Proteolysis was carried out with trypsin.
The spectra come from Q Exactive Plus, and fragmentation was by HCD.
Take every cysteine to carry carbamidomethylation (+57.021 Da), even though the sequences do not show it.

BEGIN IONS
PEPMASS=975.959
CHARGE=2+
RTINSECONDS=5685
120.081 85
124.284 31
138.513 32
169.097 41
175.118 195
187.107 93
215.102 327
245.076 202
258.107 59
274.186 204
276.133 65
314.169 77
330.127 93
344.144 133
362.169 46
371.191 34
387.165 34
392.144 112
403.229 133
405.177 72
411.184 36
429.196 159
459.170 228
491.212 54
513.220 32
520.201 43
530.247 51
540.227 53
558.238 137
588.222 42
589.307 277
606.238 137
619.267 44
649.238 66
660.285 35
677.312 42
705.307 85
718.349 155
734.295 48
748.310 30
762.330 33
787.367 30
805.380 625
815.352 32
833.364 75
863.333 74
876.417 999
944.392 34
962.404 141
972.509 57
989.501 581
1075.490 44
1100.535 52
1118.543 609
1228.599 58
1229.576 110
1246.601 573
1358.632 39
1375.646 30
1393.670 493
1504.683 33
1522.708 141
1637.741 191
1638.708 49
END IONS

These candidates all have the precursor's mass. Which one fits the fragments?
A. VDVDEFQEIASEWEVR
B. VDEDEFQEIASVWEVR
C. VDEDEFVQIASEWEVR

Best fit: A
Matched b and y fragment ions: 21 for A, 9 for B and 14 for C.

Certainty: very strong, 99%
Fragment ions:
ion	m/z
y1	175.118
y2	274.186
y3	403.229
y4	589.307
y5	718.349
y6	805.380
y7	876.417
y8	989.501
y9	1118.543
y10	1246.601
y11	1393.670
y12	1522.708
y13	1637.741
b2	215.102
b3	314.169
b4	429.196
b5	558.238
b6	705.307
b7	833.364
b8	962.404
b9	1075.490
y6-H2O	787.367
y9-H2O	1100.535
y10-H2O	1228.599
y10-NH3	1229.576
y11-H2O	1375.646
b4-H2O	411.184
b5-H2O	540.227
b7-H2O	815.352
b8-H2O	944.392
a2	187.107
a5	530.247
a6	677.312
int(DE)	245.076
int(QE)	258.107
int(FQ)	276.133
int(DVD)	330.127
int(VDE)	344.144
int(QEI)	371.191
int(EFQ-H2O)	387.165
int(DEF)	392.144
int(EFQ)	405.177
int(DVDE)	459.170
int(VDEF)	491.212
int(DEFQ)	520.201
imm(F)	120.081